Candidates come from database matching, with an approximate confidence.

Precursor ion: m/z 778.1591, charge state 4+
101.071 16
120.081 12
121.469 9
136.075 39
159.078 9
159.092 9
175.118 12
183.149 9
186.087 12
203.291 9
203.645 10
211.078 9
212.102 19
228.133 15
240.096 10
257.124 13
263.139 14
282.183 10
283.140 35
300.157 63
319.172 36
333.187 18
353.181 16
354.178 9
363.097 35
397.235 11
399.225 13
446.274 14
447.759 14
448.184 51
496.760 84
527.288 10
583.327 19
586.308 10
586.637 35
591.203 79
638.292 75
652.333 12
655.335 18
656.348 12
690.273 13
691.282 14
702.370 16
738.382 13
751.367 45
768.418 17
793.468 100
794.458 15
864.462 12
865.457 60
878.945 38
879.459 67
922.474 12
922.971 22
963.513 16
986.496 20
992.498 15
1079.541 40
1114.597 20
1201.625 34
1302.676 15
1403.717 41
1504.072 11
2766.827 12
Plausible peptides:
1) ADIVQQLLQQGASPNAATTSGYTPLHLSAR via the M+1 peak [fairly confident]
Elemental formula: C134H218N40O45
Bond coverage: 18 of 29
Organism: Homo sapiens
Measured neutral mass: 3108.607 Da (M+1 peak)
Residues the ladder does not order: A1-I3, L8-Q10, G11-A12, P14-A17, G21-Y22, P24-L25, S28-A29
Peak labels: y7 = 793.47, b3 = 300.16, y13 = 1403.72, Imm-Y = 136.08, y17²⁺ = 878.95, y17³⁺ M+1 = 586.64, int. PNA = 283.14, y11 = 1201.63, y18²⁺ M+1 = 922.97, y10 = 1114.60, y20²⁺ = 986.50, y5 = 583.33, y3 = 333.19, b6 = 655.34, b7 = 768.42, y13²⁺ = 702.37, Imm-Q = 101.07, y12 = 1302.68, y4 = 446.27, y8²⁺ = 447.76, int. QGA = 257.12, b4 = 399.23, y18²⁺ = 922.47, y1 = 175.12, y7²⁺ = 397.24, b5 = 527.29, y17³⁺ = 586.31, int. PNAA = 354.18, a2 = 159.08

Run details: The biological material was derived from Homo sapiens. Experimental condition: fraction: 08. Peptides were produced with trypsin as the protease. Ion dissociation was performed by HCD.